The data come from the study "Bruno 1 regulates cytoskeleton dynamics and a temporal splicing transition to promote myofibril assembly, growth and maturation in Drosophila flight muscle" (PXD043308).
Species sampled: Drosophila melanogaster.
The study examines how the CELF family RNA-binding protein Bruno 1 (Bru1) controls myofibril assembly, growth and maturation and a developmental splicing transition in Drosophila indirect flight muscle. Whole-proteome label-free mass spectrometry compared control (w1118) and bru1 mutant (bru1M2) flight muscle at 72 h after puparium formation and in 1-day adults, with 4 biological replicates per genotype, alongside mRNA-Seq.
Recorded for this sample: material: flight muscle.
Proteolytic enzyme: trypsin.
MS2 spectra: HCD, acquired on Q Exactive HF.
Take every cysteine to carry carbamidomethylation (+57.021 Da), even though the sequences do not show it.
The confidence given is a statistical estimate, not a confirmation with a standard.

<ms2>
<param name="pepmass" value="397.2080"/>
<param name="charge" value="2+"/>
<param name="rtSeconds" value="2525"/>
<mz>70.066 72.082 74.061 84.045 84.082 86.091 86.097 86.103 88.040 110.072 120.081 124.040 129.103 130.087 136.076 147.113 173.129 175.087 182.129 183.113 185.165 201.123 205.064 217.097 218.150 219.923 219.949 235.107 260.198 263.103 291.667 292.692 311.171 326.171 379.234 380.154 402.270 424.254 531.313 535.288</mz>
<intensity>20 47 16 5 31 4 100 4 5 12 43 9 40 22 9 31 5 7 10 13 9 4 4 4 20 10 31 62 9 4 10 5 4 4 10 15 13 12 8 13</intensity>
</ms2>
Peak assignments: 147.113 y(1)+ +K, 218.150 y(2)+ +A, 402.270 y(4)+ +AI, 531.313 y(5)+ +E, 263.103 b(2)+ +DF, 129.103 y(1)-H2O+, 130.087 y(1)-NH3+, 201.123 y(2)-NH3+, 88.040 a(1)+, 235.107 a(2)+, 84.045 Imm-E-H2O, 84.082 Imm-K-NH3, 86.097 Imm-L/I, 120.081 Imm-F
Proposed peptides: {"DFEAIAK": "fairly confident"}
Formula: C36H56N8O12
Error: -0.4 ppm
Backbone bonds with an ion: 4 of 6
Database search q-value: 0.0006